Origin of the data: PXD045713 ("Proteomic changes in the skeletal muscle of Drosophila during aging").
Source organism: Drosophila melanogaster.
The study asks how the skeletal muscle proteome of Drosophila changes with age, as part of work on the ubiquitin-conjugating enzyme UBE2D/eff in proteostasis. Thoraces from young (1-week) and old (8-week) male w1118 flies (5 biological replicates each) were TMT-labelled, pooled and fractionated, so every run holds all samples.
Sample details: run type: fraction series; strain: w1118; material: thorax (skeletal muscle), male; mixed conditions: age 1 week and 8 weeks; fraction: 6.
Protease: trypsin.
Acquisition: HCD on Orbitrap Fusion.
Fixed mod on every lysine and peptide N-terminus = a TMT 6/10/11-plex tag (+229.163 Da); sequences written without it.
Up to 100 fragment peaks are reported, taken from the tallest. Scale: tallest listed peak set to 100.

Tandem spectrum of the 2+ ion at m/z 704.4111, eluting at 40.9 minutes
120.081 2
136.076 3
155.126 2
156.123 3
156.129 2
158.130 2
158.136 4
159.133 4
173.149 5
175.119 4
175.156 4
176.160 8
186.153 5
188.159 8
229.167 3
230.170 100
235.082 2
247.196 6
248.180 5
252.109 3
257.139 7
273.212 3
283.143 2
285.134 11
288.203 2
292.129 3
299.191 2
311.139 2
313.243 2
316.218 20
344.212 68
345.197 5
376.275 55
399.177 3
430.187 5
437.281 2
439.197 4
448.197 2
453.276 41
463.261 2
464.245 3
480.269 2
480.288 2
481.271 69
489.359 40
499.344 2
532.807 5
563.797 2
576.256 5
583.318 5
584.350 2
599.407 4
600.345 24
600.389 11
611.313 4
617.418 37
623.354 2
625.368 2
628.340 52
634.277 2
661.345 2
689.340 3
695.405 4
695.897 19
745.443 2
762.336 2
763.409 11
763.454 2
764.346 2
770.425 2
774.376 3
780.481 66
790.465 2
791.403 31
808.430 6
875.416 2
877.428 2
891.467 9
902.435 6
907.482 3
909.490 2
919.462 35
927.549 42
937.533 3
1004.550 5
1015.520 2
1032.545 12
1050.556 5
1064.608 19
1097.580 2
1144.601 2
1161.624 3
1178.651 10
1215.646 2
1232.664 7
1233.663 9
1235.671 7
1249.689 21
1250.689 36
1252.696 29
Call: NHFYQLK
Probability: 99%
Other possibilities: none in contention
Modified residues: only the fixed ones
Formula: C61[13C]8H104N14[15N]2O15
Monoisotopic mass: 1406.8076 Da
Share of listed intensity explained: 75%
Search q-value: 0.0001
Neutral mass: 1406.808 Da
Fragment matches: 120.081 [F immonium] | 136.076 [Y immonium] | 230.170 [whole tag] | 257.139 [internal HF-CO] | 283.143 [internal FY-CO] | 285.134 [internal HF] | 292.129 [internal YQ] | 311.139 [internal FY] | 316.218 [a1] | 344.212 [b1] | 376.275 [y1] | 439.197 [internal FYQ] | 448.197 [internal HFY] | 453.276 [a2] | 463.261 [b2-H2O] | 464.245 [b2-NH3] | 481.271 [b2] | 489.359 [y2] | 532.807 [y6++] | 576.256 [internal HFYQ] | 599.407 [y3-H2O] | 600.345 [a3] | 600.389 [y3-NH3] | 611.313 [b3-NH3] | 617.418 [y3] | 628.340 [b3] | 695.405 [precursor-H2O++] | 695.897 [precursor-NH3++] | 763.409 [a4] | 763.454 [y4-NH3] | 774.376 [b4-NH3] | 780.481 [y4] | 791.403 [b4] | 891.467 [a5] | 902.435 [b5-NH3] | 919.462 [b5] | 927.549 [y5] | 1004.550 [a6] | 1015.520 [b6-NH3] | 1032.545 [b6] | 1064.608 [y6]